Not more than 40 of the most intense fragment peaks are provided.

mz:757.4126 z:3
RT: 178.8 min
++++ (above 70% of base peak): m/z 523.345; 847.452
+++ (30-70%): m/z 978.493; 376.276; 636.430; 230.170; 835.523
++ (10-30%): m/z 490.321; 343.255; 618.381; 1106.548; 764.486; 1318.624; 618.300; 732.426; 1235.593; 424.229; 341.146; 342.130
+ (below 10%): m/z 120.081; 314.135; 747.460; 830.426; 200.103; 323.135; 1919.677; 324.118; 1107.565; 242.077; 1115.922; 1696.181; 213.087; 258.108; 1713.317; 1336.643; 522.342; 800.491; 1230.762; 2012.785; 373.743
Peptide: [TMT6plex]-IFQNDMQETVAQLFK[TMT6plex] [confident, 99%]
Mods: a TMT 6/10/11-plex tag on the N-terminus and a TMT 6/10/11-plex tag on K15; Molecular formula: C97[13C]8H166N22[15N]2O29S; Precursor error: -1.0 ppm; Matched intensity: 83%; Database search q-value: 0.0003; Protein: Multimerin-1 (MMRN1, Q13201); Position in protein: 397-411; Taxon: Homo sapiens
Ion assignments: F immonium at 120.08 | int. AQ at 200.10 | intact tag at 230.17 | int. QE at 258.11 | b1 at 343.26 | y1 at 376.28 | b2 at 490.32 | y2 at 523.35 | b3 at 618.38 | y3 at 636.43 | b4 at 732.43 | y4-NH3 at 747.46 | y4 at 764.49 | b5-NH3 at 830.43 | y5 at 835.52 | b5 at 847.45 | b6 at 978.49 | b7 at 1106.55 | b8 at 1235.59 | b9-H2O at 1318.62 | b9 at 1336.64

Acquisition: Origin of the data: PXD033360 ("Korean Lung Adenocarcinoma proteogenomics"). Sample origin: Homo sapiens. Experimental condition: material: lung tissue; clinical group: never-smoker lung adenocarcinoma without EGFR or ALK alteration; extract: tryptic peptides, high-pH reversed-phase fraction, global proteome; fraction: 18. Proteolysis: trypsin. Spectra were recorded on Q Exactive using HCD fragmentation.